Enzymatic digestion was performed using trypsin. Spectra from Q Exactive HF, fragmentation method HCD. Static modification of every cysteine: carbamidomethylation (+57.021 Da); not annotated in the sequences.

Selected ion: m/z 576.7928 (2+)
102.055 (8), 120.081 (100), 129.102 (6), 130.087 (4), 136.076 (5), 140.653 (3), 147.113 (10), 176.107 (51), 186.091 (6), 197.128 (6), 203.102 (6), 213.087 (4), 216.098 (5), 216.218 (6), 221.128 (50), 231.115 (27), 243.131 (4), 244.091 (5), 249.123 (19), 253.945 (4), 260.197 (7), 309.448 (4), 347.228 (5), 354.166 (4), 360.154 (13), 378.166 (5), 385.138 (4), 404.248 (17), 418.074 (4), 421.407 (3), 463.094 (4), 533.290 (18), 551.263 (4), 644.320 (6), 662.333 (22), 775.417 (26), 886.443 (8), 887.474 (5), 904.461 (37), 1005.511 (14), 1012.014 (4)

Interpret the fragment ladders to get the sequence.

Precursor at m/z 576.7928 and 2+, hence neutral mass 1151.571 Da.

y ions in order from the C-terminus, measured from water plus a proton (19.018):
y1 147.113: +128.095 = K
y2 260.197: +113.084 = L/I
y3 347.228: +87.031 = S
y4 404.248: +57.020 = G
y5 533.290: +129.042 = E
y6 662.333: +129.043 = E
y7 775.417: +113.084 = L/I
y8 904.461: +129.044 = E
y9 1005.511: +101.050 = T
MH+ - last y ion: 147.07 = F

b series, read from the N-terminus, starting from a proton (1.007):
b2 249.123: +248.116 = a mass that would fit F + T
b3 378.166: +129.043 = E

It matches FTELEEGSLK, which is 1151.571 Da by calculation. The ladders do not distinguish L from I.

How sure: 99%
Ion assignments: 102.06 immonium E, 120.08 immonium F, 129.10 y1-H2O+, 130.09 y1-NH3+, 147.11 y1+, 221.13 a2+, 231.12 b2-H2O+, 243.13 internal-EL, 249.12 b2+, 260.20 y2+, 347.23 y3+, 360.15 b3-H2O+, 378.17 b3+, 404.25 y4+, 533.29 y5+, 644.32 y6-H2O+, 662.33 y6+, 775.42 y7+, 886.44 y8-H2O+, 904.46 y8+, 1005.51 y9+